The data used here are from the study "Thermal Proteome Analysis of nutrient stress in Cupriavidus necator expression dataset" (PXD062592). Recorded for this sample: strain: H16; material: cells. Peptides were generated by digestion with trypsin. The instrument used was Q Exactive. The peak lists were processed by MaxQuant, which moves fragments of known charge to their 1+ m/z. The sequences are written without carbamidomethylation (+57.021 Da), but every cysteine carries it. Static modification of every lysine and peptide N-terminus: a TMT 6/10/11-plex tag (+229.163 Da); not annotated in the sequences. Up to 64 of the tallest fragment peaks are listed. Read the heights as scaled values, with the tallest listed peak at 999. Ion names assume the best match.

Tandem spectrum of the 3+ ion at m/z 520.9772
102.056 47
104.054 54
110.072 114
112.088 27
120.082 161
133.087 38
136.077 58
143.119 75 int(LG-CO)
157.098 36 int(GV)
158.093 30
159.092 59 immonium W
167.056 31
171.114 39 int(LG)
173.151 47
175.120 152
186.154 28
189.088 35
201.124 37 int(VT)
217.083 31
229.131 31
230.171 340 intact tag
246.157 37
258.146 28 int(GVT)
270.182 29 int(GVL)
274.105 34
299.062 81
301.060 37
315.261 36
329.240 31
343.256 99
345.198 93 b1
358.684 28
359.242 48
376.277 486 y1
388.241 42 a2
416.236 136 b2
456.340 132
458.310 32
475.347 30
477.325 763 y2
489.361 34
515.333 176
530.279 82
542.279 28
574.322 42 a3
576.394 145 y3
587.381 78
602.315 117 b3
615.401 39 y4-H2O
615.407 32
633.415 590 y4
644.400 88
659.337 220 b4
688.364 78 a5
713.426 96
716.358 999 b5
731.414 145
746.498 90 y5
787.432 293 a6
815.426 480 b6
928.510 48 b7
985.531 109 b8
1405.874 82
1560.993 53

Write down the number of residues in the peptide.
Peptide length = 11 residues.

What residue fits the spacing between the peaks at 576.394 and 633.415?
Subtraction gives 57.021, which matches the residue mass of glycine (G) (57.021).

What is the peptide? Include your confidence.
DAWGGVLGVTK
Assignment confidence: 0.99
Other candidates: none